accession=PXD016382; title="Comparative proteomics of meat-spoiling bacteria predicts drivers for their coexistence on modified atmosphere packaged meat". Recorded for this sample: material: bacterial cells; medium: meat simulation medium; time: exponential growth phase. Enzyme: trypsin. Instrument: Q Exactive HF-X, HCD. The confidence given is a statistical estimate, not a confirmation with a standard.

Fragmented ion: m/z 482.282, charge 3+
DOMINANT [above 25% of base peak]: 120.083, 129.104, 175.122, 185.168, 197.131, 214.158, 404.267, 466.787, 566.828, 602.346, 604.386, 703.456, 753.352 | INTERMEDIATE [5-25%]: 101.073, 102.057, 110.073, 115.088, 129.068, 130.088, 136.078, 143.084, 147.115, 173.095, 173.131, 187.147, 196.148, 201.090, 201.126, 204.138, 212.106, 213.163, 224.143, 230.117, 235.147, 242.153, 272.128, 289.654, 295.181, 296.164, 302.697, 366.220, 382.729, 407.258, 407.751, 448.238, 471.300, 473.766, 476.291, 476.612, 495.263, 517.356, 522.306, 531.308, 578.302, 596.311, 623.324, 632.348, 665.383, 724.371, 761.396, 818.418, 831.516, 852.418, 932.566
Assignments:
175.122 → y(1)
404.267 → y(3)
517.356 → y(4)
604.386 → y(5)
302.697 → y(5) 2+
703.456 → y(6)
831.516 → y(7)
932.566 → y(8)
466.787 → y(8) 2+
531.308 → y(9) 2+
566.828 → y(10) 2+
602.346 → y(11) 2+
242.153 → b(2)
407.258 → y(7)-H2O 2+
407.751 → y(7)-NH3 2+
522.306 → y(9)-H2O 2+
224.143 → b(2)-H2O
295.181 → b(3)-H2O
296.164 → b(3)-NH3
366.220 → b(4)-H2O
495.263 → b(5)-H2O
596.311 → b(6)-H2O
724.371 → b(7)-H2O
101.073 → a(1)
214.158 → a(2)
476.612 → precursor-NH3 3+
115.088 → int. AA-CO
143.084 → int. AA
173.095 → int. AE-CO
173.131 → int. SI-CO
201.090 → int. AE
201.126 → int. SI
212.106 → int. TQ-H2O
230.117 → int. TQ
272.128 → int. AAE
102.057 → imm. E
Match: QIAAETQVSITKR
Reliability: 99%
PTMs: none | Molecular formula: C61H109N19O21 | Explained intensity: 60% | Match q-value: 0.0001 | Protein match: Bifunctional protein FolD (folD, A0A1D2L758) | Protein's organism: Brochothrix thermosphacta | Measured neutral mass: 1443.824 Da